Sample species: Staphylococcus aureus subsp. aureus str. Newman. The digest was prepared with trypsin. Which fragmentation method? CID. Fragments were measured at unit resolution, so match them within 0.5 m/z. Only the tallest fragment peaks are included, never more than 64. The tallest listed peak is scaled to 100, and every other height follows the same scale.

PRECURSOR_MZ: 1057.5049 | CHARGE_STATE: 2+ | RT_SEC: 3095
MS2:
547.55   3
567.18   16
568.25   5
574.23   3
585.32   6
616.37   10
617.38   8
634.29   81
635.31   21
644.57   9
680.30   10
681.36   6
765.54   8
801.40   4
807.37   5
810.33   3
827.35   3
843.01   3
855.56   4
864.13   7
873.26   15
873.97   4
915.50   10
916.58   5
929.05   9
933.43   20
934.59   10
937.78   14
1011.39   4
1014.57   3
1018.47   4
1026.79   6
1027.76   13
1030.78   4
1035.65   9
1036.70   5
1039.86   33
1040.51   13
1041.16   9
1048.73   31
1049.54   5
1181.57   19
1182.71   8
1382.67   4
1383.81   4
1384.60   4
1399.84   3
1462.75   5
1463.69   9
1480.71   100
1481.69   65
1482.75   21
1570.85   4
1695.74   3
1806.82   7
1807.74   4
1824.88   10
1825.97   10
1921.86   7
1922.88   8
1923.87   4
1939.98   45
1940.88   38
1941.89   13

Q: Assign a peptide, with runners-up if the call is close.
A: (pyro)-QEENTIEVVRPSDSKEDR (0.99)

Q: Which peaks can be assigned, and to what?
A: 634.29 (y5) | 933.43 (y8 +PSD) | 644.57 (y11(2+) +VVR) | 765.54 (y13(2+) +IE) | 873.26 (y15(2+) +NT) | 937.78 (y16(2+) +E) | 585.32 (b5) | 827.35 (b7 +IE) | 1181.57 (b10 +VVR) | 1480.71 (b13 +PSD) | 1695.74 (b15 +SK) | 1824.88 (b16 +E) | 1939.98 (b17 +D) | 616.37 (y5-H2O) | 915.50 (y8-H2O) | 1399.84 (y12-NH3) | 864.13 (y15-H2O(2+)) | 567.18 (b5-H2O) | 680.30 (b6-H2O) | 810.33 (b7-NH3) | 1462.75 (b13-H2O) | 1463.69 (b13-NH3) | 1806.82 (b16-H2O) | 1921.86 (b17-H2O) | 1048.73 (parent-H2O(2+)) | 635.31 (y5+i) | 916.58 (y8-H2O+i) | 934.59 (y8+i) | 1182.71 (b10+i) | 1481.69 (b13+i) | 1825.97 (b16+i) | 1940.88 (b17+i)